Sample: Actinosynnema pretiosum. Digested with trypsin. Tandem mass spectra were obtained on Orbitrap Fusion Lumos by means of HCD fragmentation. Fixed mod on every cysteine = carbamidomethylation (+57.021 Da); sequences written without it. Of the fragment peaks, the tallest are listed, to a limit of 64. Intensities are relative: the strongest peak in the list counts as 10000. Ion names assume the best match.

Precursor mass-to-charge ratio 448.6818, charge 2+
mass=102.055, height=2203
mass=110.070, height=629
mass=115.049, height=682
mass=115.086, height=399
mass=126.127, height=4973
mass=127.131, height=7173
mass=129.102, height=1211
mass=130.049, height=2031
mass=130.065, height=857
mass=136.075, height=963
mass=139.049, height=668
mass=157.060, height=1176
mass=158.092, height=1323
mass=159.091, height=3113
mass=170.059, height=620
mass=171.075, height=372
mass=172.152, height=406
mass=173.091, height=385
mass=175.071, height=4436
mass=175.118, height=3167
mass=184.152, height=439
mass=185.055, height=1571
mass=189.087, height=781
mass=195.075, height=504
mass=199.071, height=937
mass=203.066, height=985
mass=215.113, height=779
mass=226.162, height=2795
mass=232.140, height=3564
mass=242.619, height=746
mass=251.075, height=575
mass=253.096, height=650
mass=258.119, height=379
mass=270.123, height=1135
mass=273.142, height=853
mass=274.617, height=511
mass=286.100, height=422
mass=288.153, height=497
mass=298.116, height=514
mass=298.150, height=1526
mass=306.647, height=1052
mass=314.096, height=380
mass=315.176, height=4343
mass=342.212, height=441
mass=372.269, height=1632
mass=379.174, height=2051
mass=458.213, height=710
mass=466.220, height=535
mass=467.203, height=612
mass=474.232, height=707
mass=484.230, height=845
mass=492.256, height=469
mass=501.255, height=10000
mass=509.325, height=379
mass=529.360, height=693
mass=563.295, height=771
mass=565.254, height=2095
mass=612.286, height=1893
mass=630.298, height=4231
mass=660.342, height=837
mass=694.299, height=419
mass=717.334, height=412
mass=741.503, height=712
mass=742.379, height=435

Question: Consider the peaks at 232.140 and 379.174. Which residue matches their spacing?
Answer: Measured gap 147.034 versus residue mass 147.035: a match to methionine (M) with oxidation.

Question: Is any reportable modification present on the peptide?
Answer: Yes, modified as follows: oxidation on M5.

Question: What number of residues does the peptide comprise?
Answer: The peptide has 7 residues.

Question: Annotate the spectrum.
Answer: y1 +R at 175.118, y2 +G at 232.140, y3 +M[Oxidation] at 379.174, y4 +W at 565.254, y5 +E at 694.299, b2 +DS at 203.066, y1-NH3 at 158.092, y2-NH3 at 215.113, y3-CH4SO at 315.176, y4-CH4SO at 501.255, y4-NH3++ at 274.617, y5-CH4SO at 630.298, y6-CH4SO at 717.334, b2-H2O at 185.055, b3-H2O at 314.096, a2 at 175.071, E immonium at 102.055, W immonium at 159.091

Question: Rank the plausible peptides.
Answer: DSEWM[Oxidation]GR [0.99]

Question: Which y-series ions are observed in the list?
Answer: y1, y2, y3, y4 and y5.